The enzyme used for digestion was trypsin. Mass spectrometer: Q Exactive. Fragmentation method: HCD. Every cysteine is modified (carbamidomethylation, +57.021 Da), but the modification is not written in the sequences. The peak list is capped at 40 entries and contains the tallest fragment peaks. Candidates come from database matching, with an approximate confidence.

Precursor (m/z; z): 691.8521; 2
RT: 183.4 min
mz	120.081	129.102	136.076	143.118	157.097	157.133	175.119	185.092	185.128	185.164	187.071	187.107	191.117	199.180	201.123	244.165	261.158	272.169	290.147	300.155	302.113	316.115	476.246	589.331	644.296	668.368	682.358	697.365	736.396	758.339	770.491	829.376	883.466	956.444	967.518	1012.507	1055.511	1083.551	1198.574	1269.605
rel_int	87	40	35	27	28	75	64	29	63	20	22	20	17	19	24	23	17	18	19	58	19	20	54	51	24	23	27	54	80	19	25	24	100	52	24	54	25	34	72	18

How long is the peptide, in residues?
Length: 12 residues.

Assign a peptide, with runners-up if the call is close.
  LADAEFFLSVDR | high, 99%

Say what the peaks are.
ion	m/z
imm F	120.081
a2	157.133
y1	175.119
b2	185.128
int(AD)	187.071
int(SV)	187.107
int(LS)	201.123
int(FL)	261.158
y2	290.147
b3	300.155
int(DAE)	316.115
y4	476.246
y5	589.331
y6	736.396
y7	883.466
y8	1012.507
y9	1083.551
y10	1198.574
y11	1269.605